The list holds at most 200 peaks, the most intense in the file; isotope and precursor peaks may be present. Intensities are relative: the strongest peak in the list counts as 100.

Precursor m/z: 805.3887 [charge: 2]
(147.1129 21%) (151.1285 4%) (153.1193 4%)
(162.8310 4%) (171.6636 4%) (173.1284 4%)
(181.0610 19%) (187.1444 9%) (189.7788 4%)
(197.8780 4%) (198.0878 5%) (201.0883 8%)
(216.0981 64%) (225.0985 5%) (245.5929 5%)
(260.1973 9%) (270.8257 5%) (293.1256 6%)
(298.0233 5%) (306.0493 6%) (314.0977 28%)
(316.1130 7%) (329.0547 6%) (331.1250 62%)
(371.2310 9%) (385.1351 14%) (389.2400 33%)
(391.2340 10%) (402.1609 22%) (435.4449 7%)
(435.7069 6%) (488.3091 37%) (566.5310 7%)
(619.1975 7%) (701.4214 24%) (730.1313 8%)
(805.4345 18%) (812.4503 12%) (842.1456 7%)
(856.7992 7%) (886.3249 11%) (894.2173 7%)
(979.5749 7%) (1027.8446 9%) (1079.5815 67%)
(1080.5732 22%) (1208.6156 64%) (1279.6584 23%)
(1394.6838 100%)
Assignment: SQDAESYQNVVELK, probability 99%
Chemical formula: C68H108N18O27 | Precursor error: -0.2 ppm | Share of listed intensity explained: 73% | Cleavages seen: 9 of 13 | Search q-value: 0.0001
Peak identities:
147.1129 y1
260.1973 y2
389.2400 y3
488.3091 y4
701.4214 y6
1079.5815 y9
1208.6156 y10
1279.6584 y11
1394.6838 y12
216.0981 b2
331.1250 b3
402.1609 b4
371.2310 y3-H2O
812.4503 y7-NH3
198.0878 b2-H2O
314.0977 b3-NH3
385.1351 b4-NH3
201.0883 internal AE
316.1130 internal DAE

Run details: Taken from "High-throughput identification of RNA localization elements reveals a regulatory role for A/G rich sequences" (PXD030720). The specimen is from Mus musculus. The study identifies RNA sequence elements in mouse 3′ UTRs that direct transcripts to neurites, using a massively parallel reporter assay in neuronal cell lines. Proteins binding the identified localization elements were found by pull-down with desthiobiotinylated RNA probes from lysates of differentiated CAD or N2a cells, followed by LC-MS/MS. Experimental condition: material: RNA pull-down eluate from differentiated neuronal cell lysate; extract: desthiobiotinylated RNA affinity purification. Proteins were digested with trypsin. For these measurements the instrument was Q Exactive HF. These are deconvoluted peaks, so an ion of higher charge, the precursor included, can appear at its 1+ m/z.